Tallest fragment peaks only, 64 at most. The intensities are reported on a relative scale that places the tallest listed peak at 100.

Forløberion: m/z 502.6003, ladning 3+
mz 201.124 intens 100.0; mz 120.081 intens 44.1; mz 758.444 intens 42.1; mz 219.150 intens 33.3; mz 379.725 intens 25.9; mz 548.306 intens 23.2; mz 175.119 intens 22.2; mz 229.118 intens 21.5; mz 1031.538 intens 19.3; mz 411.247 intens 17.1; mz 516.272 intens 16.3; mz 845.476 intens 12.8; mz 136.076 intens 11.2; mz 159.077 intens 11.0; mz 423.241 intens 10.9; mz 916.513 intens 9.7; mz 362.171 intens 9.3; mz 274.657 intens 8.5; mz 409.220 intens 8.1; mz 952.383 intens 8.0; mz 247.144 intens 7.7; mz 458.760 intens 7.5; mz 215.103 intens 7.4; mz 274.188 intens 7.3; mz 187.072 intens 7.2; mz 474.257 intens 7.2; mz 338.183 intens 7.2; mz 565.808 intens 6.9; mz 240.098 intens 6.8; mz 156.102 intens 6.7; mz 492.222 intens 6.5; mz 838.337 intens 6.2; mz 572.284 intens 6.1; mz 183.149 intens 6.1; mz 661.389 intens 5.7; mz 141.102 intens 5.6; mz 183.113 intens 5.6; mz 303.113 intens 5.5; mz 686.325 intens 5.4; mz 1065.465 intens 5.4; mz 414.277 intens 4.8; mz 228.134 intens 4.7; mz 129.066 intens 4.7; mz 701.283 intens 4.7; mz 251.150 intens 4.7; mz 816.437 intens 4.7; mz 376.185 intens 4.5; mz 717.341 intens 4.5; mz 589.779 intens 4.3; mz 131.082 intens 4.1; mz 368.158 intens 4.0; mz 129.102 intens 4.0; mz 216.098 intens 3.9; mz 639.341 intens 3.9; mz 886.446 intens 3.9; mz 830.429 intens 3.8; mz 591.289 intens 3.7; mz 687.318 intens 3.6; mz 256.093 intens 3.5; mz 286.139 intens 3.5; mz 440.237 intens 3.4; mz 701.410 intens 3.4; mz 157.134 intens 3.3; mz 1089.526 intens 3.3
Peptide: DIFVDASPIHHVR (0.99)
Formula: C68H104N20O19
Intensity explained: 73%
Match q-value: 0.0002
Ions assigned: 120.081 (immonium F) | 131.082 (int. AS-CO) | 159.077 (int. AS) | 175.119 (y1) | 187.072 (int. DA) | 201.124 (a2) | 215.103 (int. VD) | 219.150 (int. FV-CO) | 229.118 (b2) | 247.144 (int. FV) | 251.150 (int. IH) | 274.188 (y2) | 274.657 (y4++) | 286.139 (int. VDA) | 362.171 (int. FVD) | 376.185 (b3) | 379.725 (y6++) | 411.247 (y3) | 423.241 (y7++) | 458.760 (y8++) | 516.272 (y9++) | 548.306 (y4) | 565.808 (y10++) | 639.341 (y11++) | 661.389 (y5) | 758.444 (y6) | 845.476 (y7) | 916.513 (y8) | 1031.538 (y9)

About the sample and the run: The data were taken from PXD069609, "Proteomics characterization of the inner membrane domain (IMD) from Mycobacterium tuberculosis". The origin of the sample is Mycobacterium tuberculosis TBR27. Membrane domains of Mycobacterium tuberculosis were separated by sucrose density gradient into the inner membrane domain (IMD) and the conventional plasma membrane-cell wall fraction (PM-CW). Proteomes were compared in biological triplicates. A separate IP experiment used PyrD-HA to purify IMD vesicles, with wild-type as negative control. Conditions of this sample: material: inner membrane domain fraction; medium: Middlebrook 7H9 with OADC. The protease here was trypsin. Tandem mass spectra were obtained on Q Exactive.